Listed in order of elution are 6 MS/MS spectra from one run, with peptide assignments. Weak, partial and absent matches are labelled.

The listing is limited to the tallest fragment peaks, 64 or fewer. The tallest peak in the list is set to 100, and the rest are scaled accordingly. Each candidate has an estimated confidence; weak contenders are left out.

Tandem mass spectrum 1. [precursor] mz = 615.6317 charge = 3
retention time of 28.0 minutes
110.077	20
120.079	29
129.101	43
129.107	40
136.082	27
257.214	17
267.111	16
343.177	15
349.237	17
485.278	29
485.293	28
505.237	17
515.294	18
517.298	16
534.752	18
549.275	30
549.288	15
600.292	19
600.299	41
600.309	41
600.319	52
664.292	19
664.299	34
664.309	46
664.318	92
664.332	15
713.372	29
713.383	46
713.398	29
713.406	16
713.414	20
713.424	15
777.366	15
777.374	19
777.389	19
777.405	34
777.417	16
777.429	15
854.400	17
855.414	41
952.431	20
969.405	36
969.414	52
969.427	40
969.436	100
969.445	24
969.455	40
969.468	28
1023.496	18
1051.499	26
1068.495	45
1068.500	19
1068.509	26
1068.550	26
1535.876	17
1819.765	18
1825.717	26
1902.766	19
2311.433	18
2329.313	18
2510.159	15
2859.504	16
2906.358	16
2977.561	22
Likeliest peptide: NPERELDDVIDNIM(+15.99)R (strong, 90%)
Elemental formula: C75H125N23O29S
Measured neutral mass: 1843.873 Da
Ions assigned:
110.077	20 ?
120.079	29 ?
129.101	43 ?
129.107	40 ?
136.082	27 ?
257.214	17 ?
267.111	16 ?
343.177	15 ?
349.237	17 ?
485.278	29 ?
485.293	28 ?
505.237	17 ?
515.294	18 ?
517.298	16 ?
534.752	18 b9++
549.275	30 ?
549.288	15 ?
600.292	19 ?
600.299	41 ?
600.309	41 y5-CH4SO+
600.319	52 ?
664.292	19 ?
664.299	34 ?
664.309	46 y5+
664.318	92 ?
664.332	15 ?
713.372	29 ?
713.383	46 ?
713.398	29 y6-CH4SO+
713.406	16 ?
713.414	20 ?
713.424	15 ?
777.366	15 ?
777.374	19 ?
777.389	19 y6+
777.405	34 ?
777.417	16 ?
777.429	15 ?
854.400	17 b7+
855.414	41 ?
952.431	20 ?
969.405	36 ?
969.414	52 ?
969.427	40 b8+
969.436	100 ?
969.445	24 ?
969.455	40 ?
969.468	28 ?
1023.496	18 ?
1051.499	26 ?
1068.495	45 b9+
1068.500	19 ?
1068.509	26 ?
1068.550	26 ?
1535.876	17 ?
1819.765	18 ?
1825.717	26 ?
1902.766	19 ?
2311.433	18 ?
2329.313	18 ?
2510.159	15 ?
2859.504	16 ?
2906.358	16 ?
2977.561	22 ?

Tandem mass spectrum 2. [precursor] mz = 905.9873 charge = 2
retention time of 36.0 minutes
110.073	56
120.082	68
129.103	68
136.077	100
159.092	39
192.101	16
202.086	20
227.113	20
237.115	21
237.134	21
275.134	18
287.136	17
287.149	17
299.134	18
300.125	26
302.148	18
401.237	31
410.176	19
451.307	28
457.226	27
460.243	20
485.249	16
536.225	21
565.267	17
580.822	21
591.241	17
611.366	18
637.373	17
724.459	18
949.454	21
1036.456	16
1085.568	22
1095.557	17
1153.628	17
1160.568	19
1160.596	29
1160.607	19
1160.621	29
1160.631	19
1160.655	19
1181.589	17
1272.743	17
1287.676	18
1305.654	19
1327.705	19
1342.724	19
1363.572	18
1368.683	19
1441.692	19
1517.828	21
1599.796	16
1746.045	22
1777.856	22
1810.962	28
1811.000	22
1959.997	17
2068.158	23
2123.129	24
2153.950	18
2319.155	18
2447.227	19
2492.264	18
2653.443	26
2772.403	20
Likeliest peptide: FRKVVWGTADIMIGFA (weak, 60%) / anything else (weak, 40%)
Measured neutral mass: 1809.960 Da
Ions assigned:
110.073	56 ?
120.082	68 imm(F)
129.103	68 ?
136.077	100 ?
159.092	39 imm(W)
192.101	16 ?
202.086	20 ?
227.113	20 ?
237.115	21 ?
237.134	21 ?
275.134	18 ?
287.136	17 ?
287.149	17 b2-NH3+
299.134	18 ?
300.125	26 ?
302.148	18 ?
401.237	31 ?
410.176	19 ?
451.307	28 ?
457.226	27 ?
460.243	20 ?
485.249	16 ?
536.225	21 ?
565.267	17 ?
580.822	21 b10++
591.241	17 ?
611.366	18 ?
637.373	17 ?
724.459	18 ?
949.454	21 ?
1036.456	16 ?
1085.568	22 ?
1095.557	17 ?
1153.628	17 ?
1160.568	19 ?
1160.596	29 ?
1160.607	19 ?
1160.621	29 b10+
1160.631	19 ?
1160.655	19 ?
1181.589	17 y11+
1272.743	17 ?
1287.676	18 ?
1305.654	19 ?
1327.705	19 ?
1342.724	19 ?
1363.572	18 ?
1368.683	19 ?
1441.692	19 ?
1517.828	21 b13+
1599.796	16 ?
1746.045	22 ?
1777.856	22 ?
1810.962	28 p+
1811.000	22 ?
1959.997	17 ?
2068.158	23 ?
2123.129	24 ?
2153.950	18 ?
2319.155	18 ?
2447.227	19 ?
2492.264	18 ?
2653.443	26 ?
2772.403	20 ?

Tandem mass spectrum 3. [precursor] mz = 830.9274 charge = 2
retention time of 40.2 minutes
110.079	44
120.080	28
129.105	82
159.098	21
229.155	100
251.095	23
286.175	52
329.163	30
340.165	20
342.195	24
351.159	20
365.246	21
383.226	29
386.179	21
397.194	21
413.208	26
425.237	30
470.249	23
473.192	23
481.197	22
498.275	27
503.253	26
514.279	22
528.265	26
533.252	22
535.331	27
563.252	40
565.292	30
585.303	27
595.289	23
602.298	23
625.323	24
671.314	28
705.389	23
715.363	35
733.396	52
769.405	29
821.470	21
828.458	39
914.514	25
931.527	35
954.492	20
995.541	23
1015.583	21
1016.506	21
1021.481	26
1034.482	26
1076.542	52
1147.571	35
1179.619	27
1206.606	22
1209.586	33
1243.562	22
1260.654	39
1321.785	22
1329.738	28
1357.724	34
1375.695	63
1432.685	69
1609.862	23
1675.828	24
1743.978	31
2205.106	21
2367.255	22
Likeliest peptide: KEFNTLIDDALDGPL (strong, 90%)
Elemental formula: C74H117N17O26
Measured neutral mass: 1659.840 Da
Ions assigned:
110.079	44 ?
120.080	28 imm(F)
129.105	82 ?
159.098	21 ?
229.155	100 y2+
251.095	23 ?
286.175	52 y3+
329.163	30 ?
340.165	20 ?
342.195	24 ?
351.159	20 ?
365.246	21 ?
383.226	29 ?
386.179	21 ?
397.194	21 ?
413.208	26 ?
425.237	30 ?
470.249	23 ?
473.192	23 ?
481.197	22 ?
498.275	27 ?
503.253	26 ?
514.279	22 y5+
528.265	26 ?
533.252	22 ?
535.331	27 ?
563.252	40 ?
565.292	30 b10-H2O++
585.303	27 ?
595.289	23 ?
602.298	23 b5-H2O+
625.323	24 ?
671.314	28 ?
705.389	23 ?
715.363	35 ?
733.396	52 b6+
769.405	29 ?
821.470	21 ?
828.458	39 b7-H2O+
914.514	25 ?
931.527	35 ?
954.492	20 ?
995.541	23 ?
1015.583	21 ?
1016.506	21 ?
1021.481	26 ?
1034.482	26 ?
1076.542	52 b9+
1147.571	35 b10+
1179.619	27 ?
1206.606	22 ?
1209.586	33 ?
1243.562	22 ?
1260.654	39 b11+
1321.785	22 ?
1329.738	28 ?
1357.724	34 ?
1375.695	63 b12+
1432.685	69 b13+
1609.862	23 ?
1675.828	24 ?
1743.978	31 ?
2205.106	21 ?
2367.255	22 ?

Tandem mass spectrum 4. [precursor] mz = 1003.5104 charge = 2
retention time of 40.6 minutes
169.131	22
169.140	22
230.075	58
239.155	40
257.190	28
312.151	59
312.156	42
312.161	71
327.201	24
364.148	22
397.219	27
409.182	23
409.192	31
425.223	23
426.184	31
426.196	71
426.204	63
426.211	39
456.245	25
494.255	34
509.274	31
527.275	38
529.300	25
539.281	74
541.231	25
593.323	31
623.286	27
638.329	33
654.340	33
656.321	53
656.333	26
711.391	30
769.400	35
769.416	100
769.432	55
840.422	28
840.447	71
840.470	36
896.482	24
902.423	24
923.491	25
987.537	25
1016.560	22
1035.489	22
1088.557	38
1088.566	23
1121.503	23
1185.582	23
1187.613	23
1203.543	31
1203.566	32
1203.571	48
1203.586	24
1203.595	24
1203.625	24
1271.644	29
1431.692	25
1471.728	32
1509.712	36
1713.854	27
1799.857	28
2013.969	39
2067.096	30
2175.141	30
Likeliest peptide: APTKEELATFDPVDNIVF (strong, 90%)
Elemental formula: C92H140N20O30
Measured neutral mass: 2005.006 Da
Ions assigned:
169.131	22 ?
169.140	22 ?
230.075	58 ?
239.155	40 ?
257.190	28 ?
312.151	59 ?
312.156	42 ?
312.161	71 ?
327.201	24 ?
364.148	22 ?
397.219	27 ?
409.182	23 ?
409.192	31 ?
425.223	23 ?
426.184	31 ?
426.196	71 ?
426.204	63 ?
426.211	39 ?
456.245	25 ?
494.255	34 ?
509.274	31 b5-H2O+
527.275	38 b5+
529.300	25 ?
539.281	74 ?
541.231	25 ?
593.323	31 ?
623.286	27 ?
638.329	33 ?
654.340	33 ?
656.321	53 b6+
656.333	26 ?
711.391	30 ?
769.400	35 ?
769.416	100 b7+
769.432	55 ?
840.422	28 ?
840.447	71 b8+
840.470	36 ?
896.482	24 ?
902.423	24 ?
923.491	25 b9-H2O+
987.537	25 ?
1016.560	22 ?
1035.489	22 ?
1088.557	38 ?
1088.566	23 b10+
1121.503	23 ?
1185.582	23 b11-H2O+
1187.613	23 ?
1203.543	31 ?
1203.566	32 ?
1203.571	48 ?
1203.586	24 b11+
1203.595	24 ?
1203.625	24 ?
1271.644	29 ?
1431.692	25 ?
1471.728	32 ?
1509.712	36 ?
1713.854	27 ?
1799.857	28 ?
2013.969	39 ?
2067.096	30 ?
2175.141	30 ?

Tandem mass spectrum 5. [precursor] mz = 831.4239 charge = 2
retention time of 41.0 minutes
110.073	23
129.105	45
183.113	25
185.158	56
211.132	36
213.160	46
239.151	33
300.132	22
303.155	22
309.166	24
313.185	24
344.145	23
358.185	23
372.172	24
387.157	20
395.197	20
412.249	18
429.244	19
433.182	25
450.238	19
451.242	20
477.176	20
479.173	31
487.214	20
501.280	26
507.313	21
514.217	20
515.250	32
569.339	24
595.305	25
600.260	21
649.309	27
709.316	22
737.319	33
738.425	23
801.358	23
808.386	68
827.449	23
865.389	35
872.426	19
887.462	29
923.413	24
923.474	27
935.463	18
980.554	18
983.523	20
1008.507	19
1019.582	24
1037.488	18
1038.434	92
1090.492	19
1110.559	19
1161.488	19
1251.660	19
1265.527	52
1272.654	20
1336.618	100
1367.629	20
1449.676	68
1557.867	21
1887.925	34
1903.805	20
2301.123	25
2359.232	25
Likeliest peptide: LVLANIDDLFDREE (strong, 90%)
Elemental formula: C73H116N18O26
Measured neutral mass: 1660.833 Da
Ions assigned:
110.073	23 ?
129.105	45 ?
183.113	25 ?
185.158	56 ?
211.132	36 ?
213.160	46 b2+
239.151	33 ?
300.132	22 ?
303.155	22 ?
309.166	24 ?
313.185	24 ?
344.145	23 internal-IDD
358.185	23 ?
372.172	24 ?
387.157	20 ?
395.197	20 ?
412.249	18 ?
429.244	19 ?
433.182	25 ?
450.238	19 ?
451.242	20 ?
477.176	20 ?
479.173	31 ?
487.214	20 ?
501.280	26 ?
507.313	21 ?
514.217	20 ?
515.250	32 ?
569.339	24 ?
595.305	25 ?
600.260	21 ?
649.309	27 ?
709.316	22 ?
737.319	33 ?
738.425	23 ?
801.358	23 ?
808.386	68 y6+
827.449	23 ?
865.389	35 ?
872.426	19 ?
887.462	29 ?
923.413	24 y7+
923.474	27 ?
935.463	18 ?
980.554	18 ?
983.523	20 ?
1008.507	19 ?
1019.582	24 ?
1037.488	18 ?
1038.434	92 y8+
1090.492	19 ?
1110.559	19 ?
1161.488	19 ?
1251.660	19 ?
1265.527	52 ?
1272.654	20 ?
1336.618	100 y11+
1367.629	20 ?
1449.676	68 y12+
1557.867	21 ?
1887.925	34 ?
1903.805	20 ?
2301.123	25 ?
2359.232	25 ?

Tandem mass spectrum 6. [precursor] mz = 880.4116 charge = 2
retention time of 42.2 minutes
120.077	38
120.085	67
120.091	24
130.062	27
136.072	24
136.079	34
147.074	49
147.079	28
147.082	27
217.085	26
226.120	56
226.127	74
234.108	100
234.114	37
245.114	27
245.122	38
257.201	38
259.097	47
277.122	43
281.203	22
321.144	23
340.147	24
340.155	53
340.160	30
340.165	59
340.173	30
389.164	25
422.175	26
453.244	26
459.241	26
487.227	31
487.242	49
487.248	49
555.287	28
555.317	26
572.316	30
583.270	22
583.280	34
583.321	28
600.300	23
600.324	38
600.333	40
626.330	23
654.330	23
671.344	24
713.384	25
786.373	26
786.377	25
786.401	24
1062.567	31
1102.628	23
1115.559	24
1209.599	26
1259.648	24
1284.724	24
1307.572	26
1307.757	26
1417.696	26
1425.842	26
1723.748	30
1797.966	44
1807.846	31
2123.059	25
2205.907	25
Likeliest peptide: IPQNFIADYFETSSQ (very strong, 99%)
Elemental formula: C80H114N18O27
Measured neutral mass: 1758.809 Da
Ions assigned:
120.077	38 ?
120.085	67 ?
120.091	24 ?
130.062	27 ?
136.072	24 ?
136.079	34 ?
147.074	49 y1+
147.079	28 ?
147.082	27 ?
217.085	26 y2-NH3+
226.120	56 ?
226.127	74 ?
234.108	100 y2+
234.114	37 ?
245.114	27 ?
245.122	38 ?
257.201	38 ?
259.097	47 ?
277.122	43 ?
281.203	22 ?
321.144	23 y3+
340.147	24 ?
340.155	53 ?
340.160	30 ?
340.165	59 ?
340.173	30 ?
389.164	25 ?
422.175	26 ?
453.244	26 b4+
459.241	26 ?
487.227	31 ?
487.242	49 ?
487.248	49 ?
555.287	28 ?
555.317	26 ?
572.316	30 a5+
583.270	22 ?
583.280	34 b5-NH3+
583.321	28 ?
600.300	23 ?
600.324	38 b5+
600.333	40 ?
626.330	23 ?
654.330	23 ?
671.344	24 ?
713.384	25 b6+
786.373	26 ?
786.377	25 ?
786.401	24 ?
1062.567	31 ?
1102.628	23 ?
1115.559	24 ?
1209.599	26 b10+
1259.648	24 ?
1284.724	24 ?
1307.572	26 y11+
1307.757	26 ?
1417.696	26 ?
1425.842	26 ?
1723.748	30 ?
1797.966	44 ?
1807.846	31 ?
2123.059	25 ?
2205.907	25 ?

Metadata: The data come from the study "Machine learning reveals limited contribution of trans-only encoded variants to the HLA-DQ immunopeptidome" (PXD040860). Sample from Homo sapiens. HLA-DQ-bound peptides were purified with an HLA-DQ-specific antibody from 16 HLA-homozygous B lymphoblastoid cell lines covering 14 frequent HLA-DQ molecules. The data were used to train and evaluate a peptide presentation predictor and to test whether trans-only HLA-DQ alpha/beta variants contribute to the HLA-DQ immunopeptidome. Each cell line's eluate was fractionated by reversed-phase HPLC, and each fraction was run separately. The sample: run type: fraction series; strain: IHW09063; material: HLA-homozygous B lymphoblastoid cells; medium: RPMI with 15% fetal bovine serum and sodium pyruvate; extract: HLA-DQ-bound peptides (SPVL3 antibody affinity eluate); fraction: RP-HPLC fraction 26. The analysis was done without digesting the sample with a protease. Instrument: TripleTOF 5600.